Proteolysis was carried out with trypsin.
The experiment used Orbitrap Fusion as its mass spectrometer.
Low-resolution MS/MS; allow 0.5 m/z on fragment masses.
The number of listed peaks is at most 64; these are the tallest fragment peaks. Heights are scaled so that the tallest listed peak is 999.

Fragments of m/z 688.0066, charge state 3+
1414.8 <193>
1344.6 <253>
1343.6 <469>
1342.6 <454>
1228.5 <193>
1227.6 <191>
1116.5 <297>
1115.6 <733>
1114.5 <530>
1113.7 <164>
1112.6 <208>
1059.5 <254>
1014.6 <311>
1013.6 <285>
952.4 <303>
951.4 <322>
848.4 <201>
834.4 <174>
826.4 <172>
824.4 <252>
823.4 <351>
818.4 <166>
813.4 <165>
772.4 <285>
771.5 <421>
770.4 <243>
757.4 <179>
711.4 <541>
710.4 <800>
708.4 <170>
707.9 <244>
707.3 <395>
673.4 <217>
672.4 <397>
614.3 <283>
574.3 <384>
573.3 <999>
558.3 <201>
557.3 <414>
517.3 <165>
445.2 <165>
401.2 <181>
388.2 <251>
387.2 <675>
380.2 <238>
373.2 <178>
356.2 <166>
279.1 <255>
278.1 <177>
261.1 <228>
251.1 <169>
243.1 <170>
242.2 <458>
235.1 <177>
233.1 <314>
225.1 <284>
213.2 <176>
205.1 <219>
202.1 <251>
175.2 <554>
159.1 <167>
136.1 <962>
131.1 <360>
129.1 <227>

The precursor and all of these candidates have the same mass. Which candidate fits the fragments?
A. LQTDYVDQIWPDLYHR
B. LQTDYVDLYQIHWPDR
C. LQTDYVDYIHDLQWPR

Option B, LQTDYVDLYQIHWPDR.

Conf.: 99%
Ion assignments: 175.2 y1 | 387.2 y3 | 573.3 y4 | 710.4 y5 | 823.4 y6 | 951.4 y7 | 1114.5 y8 | 1227.6 y9 | 614.3 y9^2 | 1342.6 y10 | 242.2 b2 | 225.1 b2-NH3 | 818.4 b7-NH3 | 136.1 imm. Y | 159.1 imm. W | 388.2 y3 isotope | 574.3 y4 isotope | 1343.6 y10 isotope